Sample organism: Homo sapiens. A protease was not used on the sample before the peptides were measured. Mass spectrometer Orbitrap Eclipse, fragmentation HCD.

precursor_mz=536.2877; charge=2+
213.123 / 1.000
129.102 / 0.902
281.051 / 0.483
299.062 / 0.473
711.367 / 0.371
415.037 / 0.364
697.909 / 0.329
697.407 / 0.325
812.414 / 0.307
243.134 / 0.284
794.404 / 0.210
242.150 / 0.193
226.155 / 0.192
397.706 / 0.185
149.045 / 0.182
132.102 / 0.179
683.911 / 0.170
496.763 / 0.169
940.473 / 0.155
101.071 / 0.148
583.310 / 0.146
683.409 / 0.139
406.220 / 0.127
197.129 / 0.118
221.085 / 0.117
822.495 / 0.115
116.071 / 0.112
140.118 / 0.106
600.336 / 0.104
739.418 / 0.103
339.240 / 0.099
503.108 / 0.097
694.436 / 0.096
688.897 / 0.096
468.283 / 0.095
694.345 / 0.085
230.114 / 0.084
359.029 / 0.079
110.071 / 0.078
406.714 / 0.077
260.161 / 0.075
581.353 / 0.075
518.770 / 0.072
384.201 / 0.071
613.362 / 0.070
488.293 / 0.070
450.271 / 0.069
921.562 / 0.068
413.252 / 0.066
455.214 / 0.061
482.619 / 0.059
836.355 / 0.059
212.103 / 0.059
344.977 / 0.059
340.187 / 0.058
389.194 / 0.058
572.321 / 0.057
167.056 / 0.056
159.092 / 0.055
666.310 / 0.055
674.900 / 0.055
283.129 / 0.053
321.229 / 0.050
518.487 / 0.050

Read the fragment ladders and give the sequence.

Converting the precursor at m/z 536.2877 (2+) to neutral mass gives 1070.561 Da.

From the N-terminus, the b series, with one proton (1.007) as its origin:
b2 226.155: +225.148 = a mass that would fit K + P
b3 339.240: +113.085 = L/I
b4 468.283: +129.043 = E
b5 583.310: +115.027 = D
b6 711.367: +128.057 = Q
b7 812.414: +101.047 = T
b8 940.473: +128.059 = Q
MH+ minus water minus the last b ion: 113.08 = L/I

Putting the steps together: [gap 225.148]LEDQTQL. This is not a full sequence. Leu and Ile weigh the same, so both are written L.

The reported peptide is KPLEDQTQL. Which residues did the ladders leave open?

Gap 225.148 -> KP (225.148)
The peptide's calculated mass is 1070.561 Da.

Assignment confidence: 99%
Fragment matches: y1 = 132.102, y2 = 260.161, b2 = 226.155, b3 = 339.240, b4 = 468.283, b5 = 583.310, b6 = 711.367, b7 = 812.414, b7 2+ = 406.714, b8 = 940.473, y2-H2O = 242.150, y2-NH3 = 243.134, b3-H2O = 321.229, b4-H2O = 450.271, b6-NH3 = 694.345, b7-H2O = 794.404, b7-H2O 2+ = 397.706, internal PLE = 340.187, internal PLED = 455.214, imm(Q) = 101.071